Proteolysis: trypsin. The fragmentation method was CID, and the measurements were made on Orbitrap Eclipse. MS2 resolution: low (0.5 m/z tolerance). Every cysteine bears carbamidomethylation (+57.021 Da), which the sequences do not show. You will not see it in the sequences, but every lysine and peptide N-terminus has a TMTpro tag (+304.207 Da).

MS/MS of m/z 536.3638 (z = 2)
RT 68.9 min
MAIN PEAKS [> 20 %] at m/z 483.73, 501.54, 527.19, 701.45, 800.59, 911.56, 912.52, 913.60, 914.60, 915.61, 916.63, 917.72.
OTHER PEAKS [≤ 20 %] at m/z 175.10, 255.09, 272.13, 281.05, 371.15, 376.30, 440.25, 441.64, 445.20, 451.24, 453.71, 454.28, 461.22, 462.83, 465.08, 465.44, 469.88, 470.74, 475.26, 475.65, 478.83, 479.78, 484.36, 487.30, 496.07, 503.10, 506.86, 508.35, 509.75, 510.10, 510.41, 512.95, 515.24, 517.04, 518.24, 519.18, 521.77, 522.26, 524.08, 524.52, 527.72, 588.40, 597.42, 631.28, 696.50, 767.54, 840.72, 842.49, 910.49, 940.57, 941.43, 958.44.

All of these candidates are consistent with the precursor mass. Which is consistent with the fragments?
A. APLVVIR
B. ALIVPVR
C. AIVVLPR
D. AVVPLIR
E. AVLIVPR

AVLIVPR, option E. Matching b and y ions: 3 for A, 6 for B, 7 for C, 5 for D and 11 for E.

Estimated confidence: 0.99
Assignments: 800.59 is b5+ | 527.19 is precursor-H2O++ | 701.45 is b4+ | 696.50 is y6+ | 588.40 is b3+ | 376.30 is b1+ | 255.09 is y2-NH3+ | 475.26 is b2+ | 272.13 is y2+ | 597.42 is y5+ | 484.36 is y4+ | 371.15 is y3+ | 175.10 is y1+